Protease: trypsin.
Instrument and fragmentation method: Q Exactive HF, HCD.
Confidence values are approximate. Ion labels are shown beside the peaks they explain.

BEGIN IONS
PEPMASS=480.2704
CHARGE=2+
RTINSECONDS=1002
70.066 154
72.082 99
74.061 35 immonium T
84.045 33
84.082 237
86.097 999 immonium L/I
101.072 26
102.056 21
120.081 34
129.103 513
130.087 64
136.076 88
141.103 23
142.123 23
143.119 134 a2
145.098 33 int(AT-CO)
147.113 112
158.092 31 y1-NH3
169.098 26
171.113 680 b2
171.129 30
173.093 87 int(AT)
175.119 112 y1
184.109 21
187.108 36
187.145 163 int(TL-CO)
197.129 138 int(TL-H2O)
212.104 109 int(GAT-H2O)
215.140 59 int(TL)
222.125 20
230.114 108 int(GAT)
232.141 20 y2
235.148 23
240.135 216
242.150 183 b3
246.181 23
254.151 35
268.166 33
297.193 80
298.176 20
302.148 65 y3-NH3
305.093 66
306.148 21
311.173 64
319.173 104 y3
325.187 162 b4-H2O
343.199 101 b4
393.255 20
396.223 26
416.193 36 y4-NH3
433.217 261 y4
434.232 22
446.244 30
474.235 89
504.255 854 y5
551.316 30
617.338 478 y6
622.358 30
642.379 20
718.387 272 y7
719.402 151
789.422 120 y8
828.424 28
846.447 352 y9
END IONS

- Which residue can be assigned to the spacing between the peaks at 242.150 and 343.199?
  The two peaks differ by 101.049; this matches threonine (T), residue mass 101.048.

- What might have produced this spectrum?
  #1 LGATLANSGR [99%]

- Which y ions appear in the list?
  y1, y2, y3, y4, y5, y6, y7, y8 and y9.